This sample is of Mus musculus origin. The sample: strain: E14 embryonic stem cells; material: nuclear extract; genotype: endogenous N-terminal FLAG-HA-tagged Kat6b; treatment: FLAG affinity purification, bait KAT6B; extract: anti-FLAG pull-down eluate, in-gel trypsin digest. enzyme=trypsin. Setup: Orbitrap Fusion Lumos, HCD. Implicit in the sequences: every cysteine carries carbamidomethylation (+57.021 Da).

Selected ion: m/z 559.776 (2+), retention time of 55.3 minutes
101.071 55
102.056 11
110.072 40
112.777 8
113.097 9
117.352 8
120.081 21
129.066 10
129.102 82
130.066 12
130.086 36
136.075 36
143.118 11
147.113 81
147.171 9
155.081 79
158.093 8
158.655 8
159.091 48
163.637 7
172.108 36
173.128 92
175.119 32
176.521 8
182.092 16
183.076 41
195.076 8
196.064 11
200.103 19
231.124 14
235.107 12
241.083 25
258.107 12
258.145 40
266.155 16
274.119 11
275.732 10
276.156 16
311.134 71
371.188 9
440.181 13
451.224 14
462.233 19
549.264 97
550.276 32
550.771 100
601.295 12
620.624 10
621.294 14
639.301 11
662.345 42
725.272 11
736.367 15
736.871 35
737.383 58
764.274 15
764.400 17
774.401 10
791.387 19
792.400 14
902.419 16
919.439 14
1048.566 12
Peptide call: QAQELSWEK, firm, 99%
PTMs: none; Molecular formula: C49H75N13O17; Explained intensity: 55%; Cleavages seen: 7 of 8; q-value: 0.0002; Protein: Histone acetyltransferase KAT6B (Kat6b, Q8BRB7); Position in protein: 516-524; Residues the ladder does not order: Q1-A2
Peaks accounted for: 550.771: parent-H2O(2+), 549.264: y4, 129.102: y1-H2O, 147.113: y1, 311.134: b3-NH3, 101.071: a1, 159.091: W immonium, 662.345: y5, 183.076: b2-NH3, 258.145: y2-H2O, 130.086: y1-NH3, 172.108: a2, 200.103: b2, 462.233: y3, 791.387: y6, 276.156: y2, 182.092: b2-H2O, 902.419: y7-NH3, 451.224: y7-H2O(2+), 919.439: y7, 440.181: b4-NH3, 258.107: internal-QE, 274.119: internal-SW, 639.301: b6-H2O, 102.056: E immonium, 371.188: internal-QEL